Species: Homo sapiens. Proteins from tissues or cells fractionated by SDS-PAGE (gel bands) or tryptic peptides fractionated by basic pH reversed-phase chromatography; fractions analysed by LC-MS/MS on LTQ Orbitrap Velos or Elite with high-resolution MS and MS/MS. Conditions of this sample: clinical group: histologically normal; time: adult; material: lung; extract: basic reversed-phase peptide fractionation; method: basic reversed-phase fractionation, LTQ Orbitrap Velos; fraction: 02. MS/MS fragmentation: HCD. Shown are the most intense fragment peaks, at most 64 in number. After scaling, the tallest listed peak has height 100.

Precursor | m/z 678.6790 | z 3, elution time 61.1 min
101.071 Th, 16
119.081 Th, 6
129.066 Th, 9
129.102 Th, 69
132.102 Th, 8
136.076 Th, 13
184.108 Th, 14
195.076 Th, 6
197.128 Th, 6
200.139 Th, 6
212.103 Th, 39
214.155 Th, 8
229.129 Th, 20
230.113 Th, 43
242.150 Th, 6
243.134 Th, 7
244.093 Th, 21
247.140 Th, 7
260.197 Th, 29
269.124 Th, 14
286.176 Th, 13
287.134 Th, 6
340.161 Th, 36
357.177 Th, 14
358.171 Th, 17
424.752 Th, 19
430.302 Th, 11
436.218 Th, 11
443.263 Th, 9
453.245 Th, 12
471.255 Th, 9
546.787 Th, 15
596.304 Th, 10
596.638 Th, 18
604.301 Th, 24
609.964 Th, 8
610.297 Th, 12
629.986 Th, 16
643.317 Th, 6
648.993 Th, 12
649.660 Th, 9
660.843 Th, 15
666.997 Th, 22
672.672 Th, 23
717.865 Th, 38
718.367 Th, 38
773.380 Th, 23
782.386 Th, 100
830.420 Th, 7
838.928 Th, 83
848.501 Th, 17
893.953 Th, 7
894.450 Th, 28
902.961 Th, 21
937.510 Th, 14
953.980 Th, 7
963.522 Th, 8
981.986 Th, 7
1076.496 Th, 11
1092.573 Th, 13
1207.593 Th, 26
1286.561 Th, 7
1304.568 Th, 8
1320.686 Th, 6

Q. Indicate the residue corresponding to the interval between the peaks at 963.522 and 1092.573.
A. Taking the difference yields 129.051, in agreement with glutamate (E), residue mass 129.043.

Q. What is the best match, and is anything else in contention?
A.
#1 AGTQIENIDEDFRDGLKL (high, 99%)

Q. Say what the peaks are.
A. {"782.386": "y13^2", "838.928": "y14^2", "230.113": "b3", "212.103": "b3-H2O", "718.367": "y12^2 13C", "717.865": "y12^2", "340.161": "b4-H2O", "260.197": "y2", "894.450": "y15-NH3^2", "1207.593": "y10", "604.301": "y10^2", "773.380": "y13-H2O^2", "672.672": "prec-H2O^3", "902.961": "y15^2", "244.093": "int(EN)", "424.752": "y7^2", "358.171": "b4", "848.501": "y7", "101.071": "a2", "546.787": "y9^2", "660.843": "y11^2", "357.177": "int(IEN)", "269.124": "int(GTQ-H2O)", "1092.573": "y9", "453.245": "b5-H2O", "430.302": "y4", "443.263": "a5", "129.066": "b2", "471.255": "b5", "214.155": "int(QI-CO)", "132.102": "y1", "963.522": "y8", "243.134": "int(IE)", "893.953": "y15-H2O^2", "981.986": "y17^2", "830.420": "y14-NH3^2", "287.134": "int(GTQ)", "1320.686": "y11", "242.150": "int(QI)"}

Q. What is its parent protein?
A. Alpha-actinin-4 (ACTN4, O43707), residues 67 to 84.

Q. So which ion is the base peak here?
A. Identity of m/z 782.386: y13^2 - the last 13 residues (ENIDEDFRDGLKL), charge 2+.

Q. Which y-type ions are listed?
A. y1, y2, y4, y7, y8, y9, y10, y11, y12, y13, y14, y15 and y17.